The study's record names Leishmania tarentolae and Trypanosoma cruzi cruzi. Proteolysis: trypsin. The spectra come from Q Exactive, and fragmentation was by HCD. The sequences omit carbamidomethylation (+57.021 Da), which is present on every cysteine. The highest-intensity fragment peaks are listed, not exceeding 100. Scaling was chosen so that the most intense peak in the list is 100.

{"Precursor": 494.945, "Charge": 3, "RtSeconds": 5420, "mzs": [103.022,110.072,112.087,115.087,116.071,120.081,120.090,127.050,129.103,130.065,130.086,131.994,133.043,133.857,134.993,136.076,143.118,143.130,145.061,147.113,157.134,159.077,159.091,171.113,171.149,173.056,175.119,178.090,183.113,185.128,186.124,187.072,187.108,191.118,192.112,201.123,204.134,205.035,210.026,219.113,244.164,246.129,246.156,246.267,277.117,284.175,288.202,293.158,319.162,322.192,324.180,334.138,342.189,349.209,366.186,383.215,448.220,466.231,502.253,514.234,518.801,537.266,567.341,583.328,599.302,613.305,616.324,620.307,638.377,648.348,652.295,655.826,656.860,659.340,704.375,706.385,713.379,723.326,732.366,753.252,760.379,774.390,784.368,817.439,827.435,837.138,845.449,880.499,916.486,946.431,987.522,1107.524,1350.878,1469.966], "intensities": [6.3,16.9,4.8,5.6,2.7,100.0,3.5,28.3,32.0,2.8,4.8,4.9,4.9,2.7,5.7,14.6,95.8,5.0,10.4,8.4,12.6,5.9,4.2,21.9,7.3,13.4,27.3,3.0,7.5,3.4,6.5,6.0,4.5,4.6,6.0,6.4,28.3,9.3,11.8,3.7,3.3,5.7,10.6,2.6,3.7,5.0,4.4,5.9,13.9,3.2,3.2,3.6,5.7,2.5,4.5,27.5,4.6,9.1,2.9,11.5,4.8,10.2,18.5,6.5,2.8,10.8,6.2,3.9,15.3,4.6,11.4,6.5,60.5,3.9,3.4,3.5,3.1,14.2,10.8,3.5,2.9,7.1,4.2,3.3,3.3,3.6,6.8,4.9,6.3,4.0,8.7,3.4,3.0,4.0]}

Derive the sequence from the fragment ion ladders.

A precursor at m/z 494.945 with charge 3+ means a neutral mass of 1481.813 Da.

y series | from C-terminus | start H2O + H+ (19.018):
y1 175.119: +156.101 = R
y2 246.156: +71.037 = A
y3 383.215: +137.059 = H
y5 567.341: +184.126 = a gap (could be A + L/I, in either order)
y6 638.377: +71.036 = A
y8 880.499: +242.122 = a gap (could be E + L/I, or K + N, in either order)
MH+ minus the last y ion: 602.32 = a gap (residues unknown)

We read the b series from the N-terminus, starting from a proton (1.007):
b2 171.113: +170.106 = a gap (could be A + V, or G + L/I, in either order)
b 732.366: +561.253 = a gap (residues unknown)
b 845.449: +113.083 = L/I
b 916.486: +71.037 = A
b 987.522: +71.036 = A

Between the cleavages of b 171.113 and y 880.499, by the precursor mass: 432.22 = a gap (residues unknown)
Between the cleavages of b 732.366 and y 880.499, by the precursor mass: 129.04 = E
Between the cleavages of b 987.522 and y 383.215, by the precursor mass: 113.09 = L/I

From these steps alone: [170.106 Da][432.22 Da]ELAALHAR. L stands for leucine or isoleucine, which have the same mass.

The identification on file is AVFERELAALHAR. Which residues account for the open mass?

- AV: calculated 170.106, observed 170.106
- FER: calculated 432.212, observed 432.22
Calculated mass 1481.810 Da; observed 1481.813 Da.

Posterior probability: 99%
Fragment annotation: {"120.08": "imm(F)", "143.12": "a2", "656.86": "y11(2+)", "383.22": "y3", "175.12": "y1", "171.11": "b2", "567.34": "y5", "110.07": "imm(H)", "638.38": "y6", "157.13": "int(LA-CO)", "732.37": "b6", "246.16": "y2", "987.52": "b9", "845.45": "b7", "583.33": "y10(2+)", "916.49": "b8", "192.11": "y3(2+)", "293.16": "b5-H2O(2+)", "284.18": "y5(2+)", "880.50": "y8", "518.80": "y9(2+)", "112.09": "imm(R-NH3)", "648.35": "y11-NH3(2+)", "366.19": "y3-NH3", "277.12": "int(FE)", "706.39": "y12(2+)", "185.13": "int(LA)", "704.38": "a6", "827.44": "b7-H2O"}
Apparently also in the isolation window: GDANRVFADAFDGK/3 at m/z 494.90, with y1 147.11, b2 173.06, y2 204.13, y3 319.16, y4 466.23, b5 514.23, y5 537.27, b6 613.31, y6 652.30, y7 723.33, b7 760.38